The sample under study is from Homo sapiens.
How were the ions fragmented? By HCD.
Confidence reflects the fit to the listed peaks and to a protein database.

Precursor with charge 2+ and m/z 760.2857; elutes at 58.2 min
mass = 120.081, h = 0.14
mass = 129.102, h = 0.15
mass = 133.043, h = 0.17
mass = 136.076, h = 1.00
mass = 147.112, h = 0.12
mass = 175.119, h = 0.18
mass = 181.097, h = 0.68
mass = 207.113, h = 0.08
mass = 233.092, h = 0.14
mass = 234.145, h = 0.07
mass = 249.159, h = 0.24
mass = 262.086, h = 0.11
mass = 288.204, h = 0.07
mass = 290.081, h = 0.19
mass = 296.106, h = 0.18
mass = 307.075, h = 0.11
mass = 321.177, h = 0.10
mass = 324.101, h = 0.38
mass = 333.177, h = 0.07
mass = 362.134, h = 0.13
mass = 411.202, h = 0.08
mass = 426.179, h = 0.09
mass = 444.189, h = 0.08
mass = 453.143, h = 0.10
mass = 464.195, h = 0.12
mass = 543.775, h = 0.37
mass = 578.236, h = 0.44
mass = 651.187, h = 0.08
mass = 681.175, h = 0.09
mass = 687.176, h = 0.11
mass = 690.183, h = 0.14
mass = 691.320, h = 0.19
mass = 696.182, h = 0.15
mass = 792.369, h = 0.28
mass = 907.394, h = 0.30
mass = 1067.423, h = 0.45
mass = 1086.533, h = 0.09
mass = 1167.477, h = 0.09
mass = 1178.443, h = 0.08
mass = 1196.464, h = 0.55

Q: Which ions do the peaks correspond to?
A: 175.119 y1+ +R | 464.195 y3+ +C(cam)E | 578.236 y4+ +N | 691.320 y5+ +I | 792.369 y6+ +T | 907.394 y7+ +D | 1067.423 y8+ +C(cam) | 1196.464 y9+ +E | 324.101 b2+ +YC(cam) | 453.143 b3+ +E | 1178.443 y9-H2O+ | 296.106 a2+ | 262.086 int(C(cam)E-CO) | 290.081 int(C(cam)E) | 133.043 immonium C(cam) | 136.076 immonium Y

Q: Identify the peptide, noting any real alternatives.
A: YC(cam)EC(cam)DTINC(cam)ER
Conf.: confident

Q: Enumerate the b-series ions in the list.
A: b2 and b3.